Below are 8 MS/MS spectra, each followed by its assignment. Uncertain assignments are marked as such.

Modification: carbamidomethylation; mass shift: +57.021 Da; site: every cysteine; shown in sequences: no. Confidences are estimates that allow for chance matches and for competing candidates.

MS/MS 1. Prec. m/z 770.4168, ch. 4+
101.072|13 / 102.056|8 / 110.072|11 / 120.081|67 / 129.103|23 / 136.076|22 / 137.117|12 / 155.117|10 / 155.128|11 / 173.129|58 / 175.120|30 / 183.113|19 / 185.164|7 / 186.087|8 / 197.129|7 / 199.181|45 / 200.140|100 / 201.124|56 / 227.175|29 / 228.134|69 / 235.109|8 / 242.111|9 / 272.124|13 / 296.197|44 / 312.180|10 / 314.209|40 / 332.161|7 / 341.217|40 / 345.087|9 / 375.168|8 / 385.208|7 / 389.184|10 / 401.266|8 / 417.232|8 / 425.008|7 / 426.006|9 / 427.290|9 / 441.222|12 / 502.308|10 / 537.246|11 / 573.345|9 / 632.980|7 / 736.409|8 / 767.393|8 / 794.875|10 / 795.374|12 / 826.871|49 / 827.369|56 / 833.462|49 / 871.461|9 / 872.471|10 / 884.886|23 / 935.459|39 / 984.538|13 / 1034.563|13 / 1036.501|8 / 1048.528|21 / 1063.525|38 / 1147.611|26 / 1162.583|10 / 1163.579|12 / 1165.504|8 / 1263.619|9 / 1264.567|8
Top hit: NIILEEGK[+8.0142]EILVGDVGQTVDDPYATFVK[+8.0142] (90%)
Observed mass: 3077.638 Da
Assigned peaks:
  155.128 y(1) +K[+8.0142]
  401.266 y(3) +FV
  502.308 y(4) +T
  573.345 y(5) +A
  736.409 y(6) +Y
  833.462 y(7) +P
  417.232 y(7) 2+
  1063.525 y(9) +DD
  1162.583 y(10) +V
  1263.619 y(11) +T
  228.134 b(2) +NI
  341.217 b(3) +I
  1034.563 b(9)
  137.117 y(1)-H2O
  1163.579 b(22)-NH3 2+
  200.140 a(2)
  272.124 int. VGD
  332.161 int. PYA
  385.208 int. LVGD
  101.072 imm(Q)
  102.056 imm(E)
  120.081 imm(F)
  136.076 imm(Y)

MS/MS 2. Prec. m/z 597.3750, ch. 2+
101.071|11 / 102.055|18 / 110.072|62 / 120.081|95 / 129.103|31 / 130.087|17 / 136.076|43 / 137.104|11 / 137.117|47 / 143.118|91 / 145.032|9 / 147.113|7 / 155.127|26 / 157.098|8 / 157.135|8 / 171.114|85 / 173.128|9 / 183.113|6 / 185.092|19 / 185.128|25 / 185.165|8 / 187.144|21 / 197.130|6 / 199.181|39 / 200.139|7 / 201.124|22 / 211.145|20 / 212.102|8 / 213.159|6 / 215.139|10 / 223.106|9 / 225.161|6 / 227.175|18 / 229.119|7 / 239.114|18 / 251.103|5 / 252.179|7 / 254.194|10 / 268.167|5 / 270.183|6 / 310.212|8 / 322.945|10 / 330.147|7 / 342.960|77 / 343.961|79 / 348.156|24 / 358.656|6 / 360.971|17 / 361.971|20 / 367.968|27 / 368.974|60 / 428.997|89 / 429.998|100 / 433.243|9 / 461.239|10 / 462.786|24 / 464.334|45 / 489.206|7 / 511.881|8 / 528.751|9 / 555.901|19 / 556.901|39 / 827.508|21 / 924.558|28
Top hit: AVVPSYIPLVK[+8.0142] (99%)
Observed mass: 1192.735 Da
Assigned peaks:
  155.127 y(1) +K[+8.0142]
  254.194 y(2) +V
  464.334 y(4) +PL
  827.508 y(7) +SYI
  924.558 y(8) +P
  462.786 y(8) 2+
  171.114 b(2) +AV
  270.183 b(3) +V
  137.117 y(1)-H2O
  143.118 a(2)
  310.212 int. PLV
  330.147 int. PSY-H2O
  348.156 int. PSY
  461.239 int. PSYI
  136.076 imm(Y)

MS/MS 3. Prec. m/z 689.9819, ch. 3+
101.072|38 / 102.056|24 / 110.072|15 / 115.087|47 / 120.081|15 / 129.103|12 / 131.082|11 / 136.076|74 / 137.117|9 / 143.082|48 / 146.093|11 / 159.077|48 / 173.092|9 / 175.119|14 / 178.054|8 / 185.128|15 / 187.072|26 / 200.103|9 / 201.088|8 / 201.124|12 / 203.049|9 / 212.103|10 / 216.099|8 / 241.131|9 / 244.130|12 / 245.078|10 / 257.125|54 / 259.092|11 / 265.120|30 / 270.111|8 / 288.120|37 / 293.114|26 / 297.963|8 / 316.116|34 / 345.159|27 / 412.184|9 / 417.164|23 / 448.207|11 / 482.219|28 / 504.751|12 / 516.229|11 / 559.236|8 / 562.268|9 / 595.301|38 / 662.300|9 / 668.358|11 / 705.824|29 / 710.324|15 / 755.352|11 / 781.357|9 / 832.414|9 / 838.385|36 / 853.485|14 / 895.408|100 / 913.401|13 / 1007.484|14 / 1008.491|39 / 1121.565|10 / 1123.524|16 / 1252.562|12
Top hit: AATGEEVSAEDLGGADLHCR[+10.0083] (99%)
Observed mass: 2066.924 Da
Assigned peaks:
  185.128 y(1) +R[+10.0083]
  345.159 y(2) +C
  482.219 y(3) +H
  595.301 y(4) +L
  710.324 y(5) +D
  781.357 y(6) +A
  838.385 y(7) +G
  895.408 y(8) +G
  448.207 y(8) 2+
  1008.491 y(9) +L
  504.751 y(9) 2+
  1123.524 y(10) +D
  562.268 y(10) 2+
  1252.562 y(11) +E
  662.300 y(12) 2+ +A
  705.824 y(13) 2+ +S
  755.352 y(14) 2+ +V
  143.082 b(2) +AA
  244.130 b(3) +T
  559.236 b(6) +GEE
  412.184 b(5)-H2O
  115.087 a(2)
  131.082 int. TG-CO
  159.077 int. TG
  173.092 int. AT
  187.072 int. GE
  201.088 int. AE
  245.078 int. ED
  259.092 int. EE
  270.111 int. TGE-H2O
  288.120 int. TGE
  316.116 int. GEE
  417.164 int. TGEE
  102.056 imm(E)
  110.072 imm(H)

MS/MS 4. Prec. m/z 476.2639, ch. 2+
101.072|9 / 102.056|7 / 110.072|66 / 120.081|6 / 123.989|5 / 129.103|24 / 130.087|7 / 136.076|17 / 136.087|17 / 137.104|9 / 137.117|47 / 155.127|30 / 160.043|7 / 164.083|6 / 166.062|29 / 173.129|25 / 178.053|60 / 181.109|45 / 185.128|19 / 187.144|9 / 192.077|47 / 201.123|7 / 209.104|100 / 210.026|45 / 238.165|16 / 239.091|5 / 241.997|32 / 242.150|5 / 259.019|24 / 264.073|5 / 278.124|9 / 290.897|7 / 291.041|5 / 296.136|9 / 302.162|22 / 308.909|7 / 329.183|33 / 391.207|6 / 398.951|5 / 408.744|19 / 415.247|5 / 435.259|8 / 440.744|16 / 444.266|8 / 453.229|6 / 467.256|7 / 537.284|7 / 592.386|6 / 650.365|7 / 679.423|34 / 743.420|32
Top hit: AHSIQIM[+15.9949]K[+8.0142] (99%)
Observed mass: 950.513 Da
Assigned peaks:
  155.127 y(1) +K[+8.0142]
  302.162 y(2) +M[+15.9949]
  415.247 y(3) +I
  743.420 y(6) +SIQ
  440.744 y(7) 2+ +H
  209.104 b(2) +AH
  296.136 b(3) +S
  537.284 b(5) +IQ
  650.365 b(6) +I
  137.117 y(1)-H2O
  238.165 y(2)-CH4SO
  679.423 y(6)-CH4SO
  408.744 y(7)-CH4SO 2+
  278.124 b(3)-H2O
  391.207 b(4)-H2O
  181.109 a(2)
  444.266 prec-CH4SO 2+
  467.256 prec-H2O 2+
  329.183 int. SIQ
  101.072 imm(Q)
  110.072 imm(H)

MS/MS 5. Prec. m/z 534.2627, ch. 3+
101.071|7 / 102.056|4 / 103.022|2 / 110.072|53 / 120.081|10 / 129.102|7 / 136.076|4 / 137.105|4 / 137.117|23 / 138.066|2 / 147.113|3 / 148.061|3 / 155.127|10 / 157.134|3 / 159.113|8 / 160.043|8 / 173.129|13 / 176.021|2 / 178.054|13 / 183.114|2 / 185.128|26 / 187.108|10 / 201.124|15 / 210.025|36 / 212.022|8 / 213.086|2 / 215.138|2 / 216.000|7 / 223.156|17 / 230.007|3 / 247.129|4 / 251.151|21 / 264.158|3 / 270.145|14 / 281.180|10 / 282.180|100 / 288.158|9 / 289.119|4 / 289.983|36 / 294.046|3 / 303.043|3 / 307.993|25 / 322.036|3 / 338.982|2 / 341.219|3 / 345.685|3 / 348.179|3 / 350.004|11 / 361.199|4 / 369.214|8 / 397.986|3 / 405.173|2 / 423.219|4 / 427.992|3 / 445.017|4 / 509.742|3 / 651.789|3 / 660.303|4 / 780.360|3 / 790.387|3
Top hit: HLQTGENHTSVDPR[+10.0083] (30%)
Observed mass: 1599.766 Da
Assigned peaks:
  185.128 y(1) +R[+10.0083]
  282.180 y(2) +P
  251.151 b(2) +HL
  780.360 b(7)
  509.742 b(9) 2+ +HT
  660.303 b(12) 2+ +SVD
  361.199 b(3)-H2O
  651.789 b(12)-NH3 2+
  223.156 a(2)
  270.145 int. TSV-H2O
  288.158 int. TSV
  101.071 imm(Q)
  102.056 imm(E)
  110.072 imm(H)

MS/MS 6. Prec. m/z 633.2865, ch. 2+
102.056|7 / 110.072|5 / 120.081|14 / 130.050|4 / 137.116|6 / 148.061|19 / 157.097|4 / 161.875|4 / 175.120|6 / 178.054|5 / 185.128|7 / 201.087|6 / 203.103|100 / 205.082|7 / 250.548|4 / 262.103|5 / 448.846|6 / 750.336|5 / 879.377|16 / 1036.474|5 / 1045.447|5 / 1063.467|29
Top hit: AEGPGR[+10.0083]GDEPSPS (80%)
Observed mass: 1264.558 Da
Assigned peaks:
  203.103 y(2) +PS
  201.087 b(2) +AE
  750.336 b(8)
  879.377 b(9) +E
  1063.467 b(11) +PS
  1045.447 b(11)-H2O
  102.056 imm(E)

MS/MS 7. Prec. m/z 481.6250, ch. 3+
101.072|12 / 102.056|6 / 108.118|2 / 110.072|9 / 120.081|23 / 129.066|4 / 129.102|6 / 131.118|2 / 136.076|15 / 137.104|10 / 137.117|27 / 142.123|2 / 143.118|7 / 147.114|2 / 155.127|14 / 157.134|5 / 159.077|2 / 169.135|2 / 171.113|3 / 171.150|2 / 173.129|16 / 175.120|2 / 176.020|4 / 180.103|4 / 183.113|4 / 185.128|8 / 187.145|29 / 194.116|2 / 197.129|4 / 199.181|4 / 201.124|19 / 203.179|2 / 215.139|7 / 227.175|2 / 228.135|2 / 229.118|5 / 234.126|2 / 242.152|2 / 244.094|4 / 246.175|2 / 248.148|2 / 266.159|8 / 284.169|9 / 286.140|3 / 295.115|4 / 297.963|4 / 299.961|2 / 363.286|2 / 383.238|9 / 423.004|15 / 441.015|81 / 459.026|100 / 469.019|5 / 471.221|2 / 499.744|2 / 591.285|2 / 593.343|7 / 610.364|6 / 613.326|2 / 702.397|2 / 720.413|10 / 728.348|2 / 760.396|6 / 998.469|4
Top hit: K[+8.0142]ILQDGGLQVVEK[+8.0142] (90%)
Observed mass: 1441.853 Da
Assigned peaks:
  155.127 y(1) +K[+8.0142]
  284.169 y(2) +E
  383.238 y(3) +V
  610.364 y(5) +QV
  363.286 b(3) +K[+8.0142]IL
  246.175 b(4) 2+ +Q
  720.413 b(7) +DGG
  137.117 y(1)-H2O
  266.159 y(2)-H2O
  593.343 y(5)-NH3
  702.397 b(7)-H2O
  101.072 imm(Q)
  102.056 imm(E)

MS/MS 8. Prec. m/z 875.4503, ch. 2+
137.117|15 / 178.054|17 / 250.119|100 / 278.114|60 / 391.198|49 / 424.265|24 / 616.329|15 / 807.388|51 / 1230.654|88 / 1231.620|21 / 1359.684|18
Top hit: NYLEPGK[+8.0142]ECVQPATK[+8.0142] (85%)
Observed mass: 1748.886 Da
Assigned peaks:
  424.265 y(4)
  1230.654 y(11)
  1359.684 y(12) +E
  278.114 b(2) +NY
  391.198 b(3) +L
  137.117 y(1)-H2O
  250.119 a(2)

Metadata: The study looks for host proteins near annexin A3 (ANXA3) in hepatitis C virus-infected hepatoma cells, using BioID2 proximity labeling with SILAC quantification. ANXA3-BioID2 or BioID2-only cells, HCV-infected or uninfected, were biotin-labeled. SILAC-labeled Huh7.5 cells, biotin labeling, streptavidin pull-down of mixed light/heavy lysates, SDS-PAGE and in-gel trypsin digestion; nanoAcquity C18 60 min gradient, Q Exactive DDA top15 HCD. The sample: organism: Homo sapiens; hepatitis C virus; strain: Huh7.5; material: cell lysate streptavidin pull-down; extract: biotinylated proteins, streptavidin enrichment, in-gel trypsin digest. Proteins were cut into peptides with trypsin. MS/MS on Q Exactive, fragmentation by HCD.